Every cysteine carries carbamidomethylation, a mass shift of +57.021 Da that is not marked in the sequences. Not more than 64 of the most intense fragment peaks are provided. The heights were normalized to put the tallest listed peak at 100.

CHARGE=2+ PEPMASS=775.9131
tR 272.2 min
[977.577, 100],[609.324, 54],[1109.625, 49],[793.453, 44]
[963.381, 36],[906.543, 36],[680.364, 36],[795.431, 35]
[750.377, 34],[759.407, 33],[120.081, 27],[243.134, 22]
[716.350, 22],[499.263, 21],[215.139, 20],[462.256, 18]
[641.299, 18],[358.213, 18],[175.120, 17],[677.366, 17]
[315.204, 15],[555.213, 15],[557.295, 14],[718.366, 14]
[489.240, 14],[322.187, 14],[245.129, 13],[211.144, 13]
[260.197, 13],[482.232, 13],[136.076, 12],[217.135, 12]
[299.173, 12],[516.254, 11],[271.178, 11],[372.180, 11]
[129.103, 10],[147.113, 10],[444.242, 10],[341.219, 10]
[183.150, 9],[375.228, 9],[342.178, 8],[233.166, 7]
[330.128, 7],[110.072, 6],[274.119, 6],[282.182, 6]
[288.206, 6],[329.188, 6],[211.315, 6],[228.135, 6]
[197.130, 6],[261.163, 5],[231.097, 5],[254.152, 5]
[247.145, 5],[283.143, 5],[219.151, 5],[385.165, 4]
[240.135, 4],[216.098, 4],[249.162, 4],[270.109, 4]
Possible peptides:
1. LEEAMALLAFSDLK	99%
PTMs: none; Calculated monoisotopic mass: 1549.8062 Da; Intensity explained: 41%; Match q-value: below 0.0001; Source protein: LisH protein (BN1205_100000, B6K9F6); Location: 206-219; Protein's organism: Toxoplasma gondii; Measured neutral mass: 1549.812 Da; Stretches of unproven order: L1-E2, A4-M5
Explained peaks: 147.113 [y1], 260.197 [y2], 375.228 [y3], 462.256 [y4], 609.324 [y5], 680.364 [y6], 793.453 [y7], 906.543 [y8], 977.577 [y9], 243.134 [b2], 372.180 [b3], 129.103 [y1-H2O], 444.242 [y4-H2O], 215.139 [a2], 330.128 [int EEA], 120.081 [imm F]

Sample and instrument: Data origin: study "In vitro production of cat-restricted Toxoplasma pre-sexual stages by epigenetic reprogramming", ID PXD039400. Species in the dataset: Homo sapiens and Toxoplasma gondii RH. Sample details: strain: RH AP2XII-1 mAID / AP2XI-2 mAID; material: infected human foreskin fibroblast cells; genotype: AP2XII-1 and AP2XI-2 conditional double knockdown (auxin-inducible degron); treatment: indole-3-acetic acid (AP2 depletion); time: 48 h; medium: DMEM with 10% fetal bovine serum. The proteins underwent trypsin digestion. Measurements were performed with Q Exactive HF as the instrument.